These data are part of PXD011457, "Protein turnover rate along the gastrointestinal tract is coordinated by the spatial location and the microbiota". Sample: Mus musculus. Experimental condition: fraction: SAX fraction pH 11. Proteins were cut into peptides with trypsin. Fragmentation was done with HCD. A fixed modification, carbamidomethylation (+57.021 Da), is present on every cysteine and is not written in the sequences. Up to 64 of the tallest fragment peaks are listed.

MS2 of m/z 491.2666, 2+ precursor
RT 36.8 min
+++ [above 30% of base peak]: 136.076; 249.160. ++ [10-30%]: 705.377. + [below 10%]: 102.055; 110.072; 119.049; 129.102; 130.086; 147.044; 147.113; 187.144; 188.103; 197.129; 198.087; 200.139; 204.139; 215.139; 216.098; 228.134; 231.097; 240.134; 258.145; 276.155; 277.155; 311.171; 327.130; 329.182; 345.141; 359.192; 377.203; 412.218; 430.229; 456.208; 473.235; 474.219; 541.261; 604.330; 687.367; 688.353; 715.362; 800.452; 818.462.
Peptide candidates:
* YLTLNTEK [0.99]
Mods: none | Molecular formula: C44H72N10O15 | Theoretical neutral mass: 980.5179 Da | Precursor mass error: +0.8 ppm | Share of listed intensity explained: 93% | Cleavages seen: 6 of 7 | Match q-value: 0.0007 | Order taken from the database: L4-N5
Ion assignments:
102.055  imm(E)
129.102  y1-H2O
130.086  y1-NH3
136.076  imm(Y)
147.113  y1
187.144  internal-LT-CO
188.103  internal-NT-CO
197.129  internal-LT-H2O
198.087  internal-NT-H2O
200.139  internal-LN-CO
215.139  internal-LT
216.098  internal-NT
228.134  internal-LN
231.097  internal-TE
249.160  a2
258.145  y2-H2O
276.155  y2
277.155  b2
311.171  internal-TLN-H2O
327.130  internal-NTE-H2O
329.182  internal-TLN
345.141  internal-NTE
359.192  y3-H2O
377.203  y3
430.229  internal-TLNT
473.235  y4-H2O
474.219  y4-NH3
604.330  y5
687.367  y6-H2O
705.377  y6
800.452  y7-H2O
818.462  y7